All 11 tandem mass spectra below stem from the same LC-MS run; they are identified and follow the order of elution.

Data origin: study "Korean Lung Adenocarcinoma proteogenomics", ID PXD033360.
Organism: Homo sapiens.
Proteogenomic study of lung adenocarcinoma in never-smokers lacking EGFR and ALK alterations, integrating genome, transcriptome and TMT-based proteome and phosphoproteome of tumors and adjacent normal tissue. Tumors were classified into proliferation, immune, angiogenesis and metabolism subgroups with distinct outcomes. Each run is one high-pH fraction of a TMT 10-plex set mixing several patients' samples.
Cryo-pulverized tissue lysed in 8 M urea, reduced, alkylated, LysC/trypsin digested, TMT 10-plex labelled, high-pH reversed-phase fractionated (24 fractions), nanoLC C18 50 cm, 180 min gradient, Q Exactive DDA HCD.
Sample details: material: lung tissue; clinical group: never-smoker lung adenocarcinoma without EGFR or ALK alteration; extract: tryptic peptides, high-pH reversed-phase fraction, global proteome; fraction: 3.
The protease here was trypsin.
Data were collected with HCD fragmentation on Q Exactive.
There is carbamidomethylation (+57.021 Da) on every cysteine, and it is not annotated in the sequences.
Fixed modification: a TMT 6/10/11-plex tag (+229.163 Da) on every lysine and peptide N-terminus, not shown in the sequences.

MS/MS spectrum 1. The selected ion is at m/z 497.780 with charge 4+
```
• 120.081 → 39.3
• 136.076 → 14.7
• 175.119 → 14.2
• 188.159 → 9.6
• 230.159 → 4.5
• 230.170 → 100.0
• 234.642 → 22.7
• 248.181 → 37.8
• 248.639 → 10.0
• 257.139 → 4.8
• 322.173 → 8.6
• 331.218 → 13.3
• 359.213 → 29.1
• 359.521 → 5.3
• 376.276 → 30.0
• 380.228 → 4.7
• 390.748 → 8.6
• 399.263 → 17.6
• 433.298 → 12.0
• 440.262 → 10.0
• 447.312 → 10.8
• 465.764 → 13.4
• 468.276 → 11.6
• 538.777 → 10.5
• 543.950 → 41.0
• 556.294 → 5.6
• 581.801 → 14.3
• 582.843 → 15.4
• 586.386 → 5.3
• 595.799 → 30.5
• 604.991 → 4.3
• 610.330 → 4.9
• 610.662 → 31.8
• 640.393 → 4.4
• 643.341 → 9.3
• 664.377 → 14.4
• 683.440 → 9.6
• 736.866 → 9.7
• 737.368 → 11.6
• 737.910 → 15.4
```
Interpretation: EHFYNRNPPARK isolated at M+1
ID confidence: fairly high
Explained intensity: 59% | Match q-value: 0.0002
Peak assignments: {"immonium F": 120.081, "immonium Y": 136.076, "tag ion": 230.170, "b2++": 248.639, "b3++": 322.173, "a1+": 331.218, "b1+": 359.213, "b6+++": 359.521, "y1+": 376.276, "y5-NH3++": 390.748, "y5++": 399.263, "a2+": 468.276, "b6++": 538.777, "y8-NH3++": 582.843, "y3-NH3+": 586.386, "b7++": 595.799, "b3+": 643.341, "y9-NH3++": 664.377, "y4-NH3+": 683.440, "y10-NH3++": 737.910}

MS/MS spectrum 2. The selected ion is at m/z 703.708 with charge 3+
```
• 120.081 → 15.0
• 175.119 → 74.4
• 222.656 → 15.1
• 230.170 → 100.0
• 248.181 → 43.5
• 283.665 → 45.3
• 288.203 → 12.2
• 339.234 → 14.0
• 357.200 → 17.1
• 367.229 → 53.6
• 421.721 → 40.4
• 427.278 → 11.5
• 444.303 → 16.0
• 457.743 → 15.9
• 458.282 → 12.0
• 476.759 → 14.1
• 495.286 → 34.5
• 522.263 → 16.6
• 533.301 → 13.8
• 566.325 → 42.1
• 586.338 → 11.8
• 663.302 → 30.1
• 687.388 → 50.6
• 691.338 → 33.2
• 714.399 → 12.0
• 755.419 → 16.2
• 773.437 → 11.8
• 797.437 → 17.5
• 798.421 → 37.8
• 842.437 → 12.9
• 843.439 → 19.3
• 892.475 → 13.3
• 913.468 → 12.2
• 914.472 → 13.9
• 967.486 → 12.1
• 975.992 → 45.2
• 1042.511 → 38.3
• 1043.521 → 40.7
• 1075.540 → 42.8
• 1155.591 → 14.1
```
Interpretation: HQAFEAELHANADRIR isolated at M+2
ID confidence: high
Explained intensity: 66% | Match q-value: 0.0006
Peak assignments: {"immonium F": 120.081, "y1+": 175.119, "y3++": 222.656, "tag ion": 230.170, "b3++": 283.665, "y2+": 288.203, "a1+": 339.234, "b4++": 357.200, "b1+": 367.229, "b5++": 421.721, "y3-NH3+": 427.278, "y3+": 444.303, "y8++": 476.759, "b2+": 495.286, "y9++": 533.301, "b3+": 566.325, "y7-H2O+": 797.437, "y7-NH3+": 798.421, "b5+": 842.437, "b5+ 13C": 843.439, "b6+": 913.468, "b6+ 13C": 914.472, "b7+": 1042.511, "b7+ 13C": 1043.521, "b8+": 1155.591}

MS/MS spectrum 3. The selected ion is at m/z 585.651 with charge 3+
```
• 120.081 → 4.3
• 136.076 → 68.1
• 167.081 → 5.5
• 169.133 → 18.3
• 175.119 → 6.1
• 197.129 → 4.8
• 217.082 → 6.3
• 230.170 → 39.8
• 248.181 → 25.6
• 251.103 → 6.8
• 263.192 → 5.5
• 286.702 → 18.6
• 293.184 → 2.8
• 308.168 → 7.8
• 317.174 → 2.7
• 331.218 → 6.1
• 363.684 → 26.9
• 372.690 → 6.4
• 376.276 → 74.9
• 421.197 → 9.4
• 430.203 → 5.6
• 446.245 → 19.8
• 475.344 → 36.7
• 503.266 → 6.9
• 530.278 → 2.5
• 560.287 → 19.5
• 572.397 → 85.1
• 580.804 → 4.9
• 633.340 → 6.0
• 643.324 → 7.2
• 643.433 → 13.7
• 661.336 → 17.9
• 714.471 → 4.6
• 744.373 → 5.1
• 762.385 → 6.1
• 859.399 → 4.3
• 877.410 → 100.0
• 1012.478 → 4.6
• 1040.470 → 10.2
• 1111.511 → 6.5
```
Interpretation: TDGGTTDYAAPVK isolated at M+1
ID confidence: high
Explained intensity: 83% | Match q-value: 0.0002
Peak assignments: {"immonium Y": 136.076, "internal PV-CO": 169.133, "internal PV": 197.129, "internal TD": 217.082, "tag ion": 230.170, "y3++": 286.702, "b1+": 331.218, "y1+": 376.276, "b2+": 446.245, "y2+": 475.344, "b3+": 503.266, "b4+": 560.287, "y3+": 572.397, "a5+": 633.340, "b5-H2O+": 643.324, "y4+": 643.433, "b5+": 661.336, "y5+": 714.471, "b6-H2O+": 744.373, "b6+": 762.385, "b7-H2O+": 859.399, "b7+": 877.410, "a8+": 1012.478, "b8+": 1040.470, "b9+": 1111.511}

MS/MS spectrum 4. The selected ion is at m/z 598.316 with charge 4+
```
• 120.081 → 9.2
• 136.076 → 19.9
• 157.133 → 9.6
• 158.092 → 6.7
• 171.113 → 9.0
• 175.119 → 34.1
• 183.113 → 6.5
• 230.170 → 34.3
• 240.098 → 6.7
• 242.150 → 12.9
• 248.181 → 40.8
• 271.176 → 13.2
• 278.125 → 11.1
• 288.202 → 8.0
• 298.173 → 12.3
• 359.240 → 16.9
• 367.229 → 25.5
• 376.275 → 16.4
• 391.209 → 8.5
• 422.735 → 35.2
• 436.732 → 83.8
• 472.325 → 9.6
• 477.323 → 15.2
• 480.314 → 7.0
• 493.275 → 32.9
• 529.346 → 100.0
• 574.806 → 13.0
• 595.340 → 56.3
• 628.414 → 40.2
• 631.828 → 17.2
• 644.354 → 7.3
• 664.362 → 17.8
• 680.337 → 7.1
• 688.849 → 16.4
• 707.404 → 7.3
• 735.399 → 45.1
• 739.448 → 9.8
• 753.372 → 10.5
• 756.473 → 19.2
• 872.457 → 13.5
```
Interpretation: HIDS[-18.0106]AHLYNNEEQVGLAIR
ID confidence: fairly high
Explained intensity: 83% | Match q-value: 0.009
Peak assignments: {"immonium Y": 136.076, "y1-NH3+": 158.092, "internal GL": 171.113, "y1+": 175.119, "tag ion": 230.170, "internal GLA": 242.150, "y2-NH3+": 271.176, "internal S[-18.0106]AH": 278.125, "y2+": 288.202, "b3++": 298.173, "y3+": 359.240, "b1+": 367.229, "internal S[-18.0106]AHL": 391.209, "b6++": 436.732, "y4+": 472.325, "b2+": 480.314, "b7++": 493.275, "y5+": 529.346, "b8++": 574.806, "b3+": 595.340, "y6+": 628.414, "b9++": 631.828, "b4+": 664.362, "b10-NH3++": 680.337, "b10++": 688.849, "a5+": 707.404, "b5+": 735.399, "y7-NH3+": 739.448, "b11++": 753.372, "y7+": 756.473, "b6+": 872.457}

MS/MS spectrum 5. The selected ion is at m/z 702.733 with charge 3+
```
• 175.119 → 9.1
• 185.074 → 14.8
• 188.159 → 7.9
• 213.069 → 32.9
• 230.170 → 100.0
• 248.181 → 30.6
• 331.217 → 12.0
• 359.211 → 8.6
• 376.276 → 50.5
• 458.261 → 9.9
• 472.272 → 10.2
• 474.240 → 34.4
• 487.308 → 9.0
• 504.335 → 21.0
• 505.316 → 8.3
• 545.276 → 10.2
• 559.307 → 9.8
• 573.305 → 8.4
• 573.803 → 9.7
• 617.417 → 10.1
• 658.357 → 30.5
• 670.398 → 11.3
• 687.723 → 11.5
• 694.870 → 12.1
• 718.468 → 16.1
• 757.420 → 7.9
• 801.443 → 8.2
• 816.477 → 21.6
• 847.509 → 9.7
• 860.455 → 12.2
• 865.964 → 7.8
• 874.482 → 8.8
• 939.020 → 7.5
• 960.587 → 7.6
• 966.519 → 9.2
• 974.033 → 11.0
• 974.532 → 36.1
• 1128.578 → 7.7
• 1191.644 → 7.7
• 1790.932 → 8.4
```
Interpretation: EDALTRTELETLQK isolated at M+1
ID confidence: high
Explained intensity: 58% | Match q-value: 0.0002
Peak assignments: {"tag ion": 230.170, "a1+": 331.217, "b1+": 359.211, "y1+": 376.276, "b6++": 458.261, "b2+": 474.240, "y2-NH3+": 487.308, "y2+": 504.335, "b3+": 545.276, "b8++": 573.305, "b8++ 13C": 573.803, "y3+": 617.417, "b4+": 658.357, "y4+": 718.468, "b12++": 801.443, "y12++": 816.477, "y5+": 847.509, "y6+": 960.587, "b8-NH3+": 1128.578}

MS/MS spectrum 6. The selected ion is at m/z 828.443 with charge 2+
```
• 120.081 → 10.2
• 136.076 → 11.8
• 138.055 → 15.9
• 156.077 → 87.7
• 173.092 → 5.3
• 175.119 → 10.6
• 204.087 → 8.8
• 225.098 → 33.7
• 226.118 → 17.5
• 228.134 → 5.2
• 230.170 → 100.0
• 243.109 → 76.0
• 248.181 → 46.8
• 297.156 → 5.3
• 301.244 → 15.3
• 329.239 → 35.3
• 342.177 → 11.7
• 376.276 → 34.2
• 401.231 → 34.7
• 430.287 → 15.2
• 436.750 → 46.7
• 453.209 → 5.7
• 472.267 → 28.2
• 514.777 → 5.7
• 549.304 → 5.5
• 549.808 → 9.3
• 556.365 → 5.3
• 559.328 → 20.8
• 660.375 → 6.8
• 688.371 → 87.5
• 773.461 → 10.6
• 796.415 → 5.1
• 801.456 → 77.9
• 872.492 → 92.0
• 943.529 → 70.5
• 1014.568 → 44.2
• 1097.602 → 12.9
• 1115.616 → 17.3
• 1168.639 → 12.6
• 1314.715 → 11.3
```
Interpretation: VTEELAAATAQVSH
ID confidence: high
Explained intensity: 74% | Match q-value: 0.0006
Peak assignments: {"y1+": 156.077, "internal AT": 173.092, "y2-H2O+": 225.098, "internal QV": 228.134, "tag ion": 230.170, "y2+": 243.109, "a1+": 301.244, "b1+": 329.239, "y3+": 342.177, "b2+": 430.287, "y4-NH3+": 453.209, "b3+": 559.328, "a4+": 660.375, "b4+": 688.371, "a5+": 773.461, "b5+": 801.456, "b6+": 872.492, "b7+": 943.529, "b8+": 1014.568, "b9-H2O+": 1097.602, "b9+": 1115.616, "b10-H2O+": 1168.639, "b11+": 1314.715}

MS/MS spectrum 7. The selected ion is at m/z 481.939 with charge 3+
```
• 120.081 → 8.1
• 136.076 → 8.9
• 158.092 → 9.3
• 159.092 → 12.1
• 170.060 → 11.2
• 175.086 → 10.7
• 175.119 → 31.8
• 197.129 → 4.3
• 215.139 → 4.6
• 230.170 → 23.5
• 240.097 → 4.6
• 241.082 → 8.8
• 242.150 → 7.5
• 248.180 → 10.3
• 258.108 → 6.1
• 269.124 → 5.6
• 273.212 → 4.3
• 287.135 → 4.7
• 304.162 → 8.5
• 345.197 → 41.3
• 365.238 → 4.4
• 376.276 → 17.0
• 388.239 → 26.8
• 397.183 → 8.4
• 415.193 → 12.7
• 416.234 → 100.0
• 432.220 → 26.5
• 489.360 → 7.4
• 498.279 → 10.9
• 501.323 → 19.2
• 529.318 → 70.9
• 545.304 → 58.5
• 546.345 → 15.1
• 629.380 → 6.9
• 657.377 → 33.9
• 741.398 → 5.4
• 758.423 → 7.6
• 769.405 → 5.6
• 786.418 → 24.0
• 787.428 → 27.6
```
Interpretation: DALQEIIQER
ID confidence: high
Explained intensity: 77% | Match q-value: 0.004
Peak assignments: {"y1-NH3+": 158.092, "y1+": 175.119, "tag ion": 230.170, "internal QE-H2O": 240.097, "internal LQ": 242.150, "internal QE": 258.108, "y2-NH3+": 287.135, "y2+": 304.162, "b1+": 345.197, "a2+": 388.239, "y3-NH3+": 415.193, "b2+": 416.234, "y3+": 432.220, "a3+": 501.323, "b3+": 529.318, "y4+": 545.304, "a4+": 629.380, "b4+": 657.377, "a5+": 758.423, "b5+": 786.418, "y6+": 787.428}

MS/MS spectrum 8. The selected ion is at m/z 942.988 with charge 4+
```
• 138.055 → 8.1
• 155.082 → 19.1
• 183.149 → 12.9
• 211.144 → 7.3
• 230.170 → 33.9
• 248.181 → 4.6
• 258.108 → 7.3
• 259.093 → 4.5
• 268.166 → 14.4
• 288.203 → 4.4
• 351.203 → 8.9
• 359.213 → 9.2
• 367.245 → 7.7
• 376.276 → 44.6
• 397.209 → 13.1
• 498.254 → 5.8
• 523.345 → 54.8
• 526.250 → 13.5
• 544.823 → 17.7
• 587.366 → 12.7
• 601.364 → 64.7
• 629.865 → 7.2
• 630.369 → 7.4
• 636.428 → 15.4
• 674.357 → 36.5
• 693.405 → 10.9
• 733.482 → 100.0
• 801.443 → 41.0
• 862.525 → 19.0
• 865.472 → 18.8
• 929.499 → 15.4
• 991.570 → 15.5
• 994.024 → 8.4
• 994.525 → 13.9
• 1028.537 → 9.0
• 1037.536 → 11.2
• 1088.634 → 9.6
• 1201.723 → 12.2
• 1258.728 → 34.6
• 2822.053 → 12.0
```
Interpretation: ESIDGKLPSTDQQESCSSTPGLEEPLFK isolated at M+2
ID confidence: high
Explained intensity: 93% | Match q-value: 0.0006
Peak assignments: {"internal PG": 155.082, "internal LP-CO": 183.149, "internal LP": 211.144, "tag ion": 230.170, "internal QE": 258.108, "internal EE": 259.093, "internal PGL": 268.166, "b1+": 359.213, "y4++": 367.245, "y1+": 376.276, "internal PGLE": 397.209, "y2+": 523.345, "internal PGLEE": 526.250, "b6++": 544.823, "b7++": 601.364, "y9++": 629.865, "y9++ 13C": 630.369, "y3+": 636.428, "b4+": 674.357, "b9++": 693.405, "y4+": 733.482, "b11++": 801.443, "y5+": 862.525, "b12++": 865.472, "b13++": 929.499, "y6+": 991.570, "b14++": 994.024, "b14++ 13C": 994.525, "b15-H2O++": 1028.537, "b15++": 1037.536, "b6+": 1088.634, "b7+": 1201.723, "y9+": 1258.728}

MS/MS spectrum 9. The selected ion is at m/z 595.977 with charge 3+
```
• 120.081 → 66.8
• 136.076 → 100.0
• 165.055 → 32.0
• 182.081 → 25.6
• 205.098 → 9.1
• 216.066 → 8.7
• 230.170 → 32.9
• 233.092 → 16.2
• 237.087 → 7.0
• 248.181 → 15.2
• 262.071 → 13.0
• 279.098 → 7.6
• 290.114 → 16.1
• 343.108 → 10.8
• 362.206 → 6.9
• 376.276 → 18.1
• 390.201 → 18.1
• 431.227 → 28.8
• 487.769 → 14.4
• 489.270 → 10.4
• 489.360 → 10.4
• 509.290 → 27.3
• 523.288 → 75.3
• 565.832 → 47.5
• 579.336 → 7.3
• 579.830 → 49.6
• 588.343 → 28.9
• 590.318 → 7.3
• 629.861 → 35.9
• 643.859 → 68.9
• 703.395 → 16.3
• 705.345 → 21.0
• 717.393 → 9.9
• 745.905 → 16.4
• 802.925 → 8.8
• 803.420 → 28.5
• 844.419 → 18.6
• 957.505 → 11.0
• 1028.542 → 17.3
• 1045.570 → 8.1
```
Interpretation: CVTDRLAIQFGNY
ID confidence: high
Explained intensity: 65% | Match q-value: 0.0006
Peak assignments: {"immonium F": 120.081, "immonium Y": 136.076, "y1+": 182.081, "internal FG": 205.098, "tag ion": 230.170, "y2-NH3+": 279.098, "a1+": 362.206, "b1+": 390.201, "b5++": 431.227, "b6++": 487.769, "b2+": 489.270, "b7++": 523.288, "b8++": 579.830, "b3+": 590.318, "b9++": 643.859, "b4+": 705.345, "b10++": 717.393, "b11++": 745.905, "b12++": 802.925, "b5-NH3+": 844.419, "b6-NH3+": 957.505, "b7-NH3+": 1028.542, "b7+": 1045.570}

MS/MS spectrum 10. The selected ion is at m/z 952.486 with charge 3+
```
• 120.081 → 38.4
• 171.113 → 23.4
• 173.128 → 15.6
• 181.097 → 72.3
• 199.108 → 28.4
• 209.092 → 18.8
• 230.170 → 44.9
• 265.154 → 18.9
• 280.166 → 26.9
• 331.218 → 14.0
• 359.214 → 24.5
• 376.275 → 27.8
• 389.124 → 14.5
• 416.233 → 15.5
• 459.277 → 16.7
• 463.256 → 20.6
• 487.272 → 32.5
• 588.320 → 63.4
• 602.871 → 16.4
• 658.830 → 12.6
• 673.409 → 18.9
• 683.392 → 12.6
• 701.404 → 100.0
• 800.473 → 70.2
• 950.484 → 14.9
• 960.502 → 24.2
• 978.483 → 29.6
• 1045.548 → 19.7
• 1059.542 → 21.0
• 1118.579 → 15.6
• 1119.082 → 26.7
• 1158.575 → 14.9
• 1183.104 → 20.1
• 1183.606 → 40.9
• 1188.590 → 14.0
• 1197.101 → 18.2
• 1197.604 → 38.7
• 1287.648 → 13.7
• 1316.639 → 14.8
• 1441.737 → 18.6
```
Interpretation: EGATLVCGGNQVPRPGFFFEPTVF
ID confidence: fairly high
Explained intensity: 69% | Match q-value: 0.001
Peak assignments: {"immonium F": 120.081, "internal PT-CO": 171.113, "internal PT-H2O": 181.097, "internal PT": 199.108, "tag ion": 230.170, "y2+": 265.154, "a1+": 331.218, "b1+": 359.214, "internal CGGN": 389.124, "b2+": 416.233, "a3+": 459.277, "y4+": 463.256, "b3+": 487.272, "b4+": 588.320, "a5+": 673.409, "b5-H2O+": 683.392, "b5+": 701.404, "b6+": 800.473, "b7+": 960.502, "b10+": 1188.590, "b20++": 1197.101, "b20++ 13C": 1197.604, "b22-NH3++": 1287.648, "b11+": 1316.639}

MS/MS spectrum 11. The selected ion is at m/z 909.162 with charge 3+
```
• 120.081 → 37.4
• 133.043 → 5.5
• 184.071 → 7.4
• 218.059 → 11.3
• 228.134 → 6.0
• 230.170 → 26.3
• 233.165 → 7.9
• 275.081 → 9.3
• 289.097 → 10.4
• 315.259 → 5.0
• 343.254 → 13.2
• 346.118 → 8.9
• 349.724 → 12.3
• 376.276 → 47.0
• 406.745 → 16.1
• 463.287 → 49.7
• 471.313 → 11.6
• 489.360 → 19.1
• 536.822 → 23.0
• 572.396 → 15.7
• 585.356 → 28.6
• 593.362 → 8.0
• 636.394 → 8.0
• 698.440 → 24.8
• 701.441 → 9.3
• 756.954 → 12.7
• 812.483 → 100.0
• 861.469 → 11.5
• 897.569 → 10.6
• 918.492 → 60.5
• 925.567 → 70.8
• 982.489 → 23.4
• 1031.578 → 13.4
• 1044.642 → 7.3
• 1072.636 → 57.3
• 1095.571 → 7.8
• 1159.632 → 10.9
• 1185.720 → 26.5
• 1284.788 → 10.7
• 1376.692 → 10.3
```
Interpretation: LQNLNIFLVGCGAIGCEM[+15.9949]LK isolated at M+1
ID confidence: high
Explained intensity: 84% | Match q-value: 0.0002
Peak assignments: {"immonium F": 120.081, "immonium C(cam)": 133.043, "internal GC": 218.059, "internal NL": 228.134, "tag ion": 230.170, "internal GCG": 275.081, "internal CGA": 289.097, "a1+": 315.259, "b1+": 343.254, "internal GCGA": 346.118, "y1+": 376.276, "b2+": 471.313, "y2+": 489.360, "y3-CH4SO+": 572.396, "b3+": 585.356, "y3+": 636.394, "b4+": 698.440, "y4-CH4SO+": 701.441, "b5+": 812.483, "y5-CH4SO+": 861.469, "a6+": 897.569, "y6-CH4SO+": 918.492, "b6+": 925.567, "y6+": 982.489, "y7-CH4SO+": 1031.578, "a7+": 1044.642, "b7+": 1072.636, "y7+": 1095.571, "y9-CH4SO+": 1159.632, "b8+": 1185.720, "b9+": 1284.788, "y11-CH4SO+": 1376.692}